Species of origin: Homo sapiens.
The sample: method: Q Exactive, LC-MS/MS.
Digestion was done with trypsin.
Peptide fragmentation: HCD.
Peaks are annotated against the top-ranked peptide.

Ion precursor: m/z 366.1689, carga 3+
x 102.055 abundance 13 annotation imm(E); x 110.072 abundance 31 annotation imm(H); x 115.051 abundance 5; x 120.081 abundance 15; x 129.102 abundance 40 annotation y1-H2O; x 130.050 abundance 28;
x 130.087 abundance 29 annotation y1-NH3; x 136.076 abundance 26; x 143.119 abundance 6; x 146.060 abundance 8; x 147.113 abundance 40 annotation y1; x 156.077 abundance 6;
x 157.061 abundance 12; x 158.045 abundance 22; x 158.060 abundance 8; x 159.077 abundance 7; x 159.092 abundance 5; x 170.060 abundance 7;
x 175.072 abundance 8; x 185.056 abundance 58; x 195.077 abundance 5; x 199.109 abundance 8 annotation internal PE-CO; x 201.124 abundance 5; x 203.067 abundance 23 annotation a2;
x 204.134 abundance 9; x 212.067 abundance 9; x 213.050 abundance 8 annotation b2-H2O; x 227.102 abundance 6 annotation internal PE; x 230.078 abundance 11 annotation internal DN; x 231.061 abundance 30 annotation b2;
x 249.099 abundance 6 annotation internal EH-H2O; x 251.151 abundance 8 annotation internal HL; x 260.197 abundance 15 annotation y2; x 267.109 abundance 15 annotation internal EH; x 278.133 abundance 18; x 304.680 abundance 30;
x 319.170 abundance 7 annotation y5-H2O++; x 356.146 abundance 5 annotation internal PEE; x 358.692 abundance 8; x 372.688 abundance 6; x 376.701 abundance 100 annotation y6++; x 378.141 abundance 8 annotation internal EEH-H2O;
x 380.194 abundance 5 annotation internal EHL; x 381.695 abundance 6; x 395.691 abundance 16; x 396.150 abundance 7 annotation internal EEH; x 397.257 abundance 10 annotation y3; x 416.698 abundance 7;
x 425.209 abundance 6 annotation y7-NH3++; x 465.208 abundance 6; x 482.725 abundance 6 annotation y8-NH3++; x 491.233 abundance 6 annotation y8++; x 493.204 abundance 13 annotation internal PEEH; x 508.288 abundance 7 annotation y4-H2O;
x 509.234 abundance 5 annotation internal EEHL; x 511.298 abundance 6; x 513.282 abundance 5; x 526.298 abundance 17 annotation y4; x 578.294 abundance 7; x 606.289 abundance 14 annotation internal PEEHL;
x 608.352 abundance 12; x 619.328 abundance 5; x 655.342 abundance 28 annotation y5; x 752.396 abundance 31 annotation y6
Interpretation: N(deam)DNPEEHLK
Certainty: 0.65
Alternative assignments: NDN(deam)PEEHLK (0.35)
Source protein: Transport and Golgi organization protein 1 homolog (MIA3, Q5JRA6) | Position in protein: 855-863 | Taxon: Homo sapiens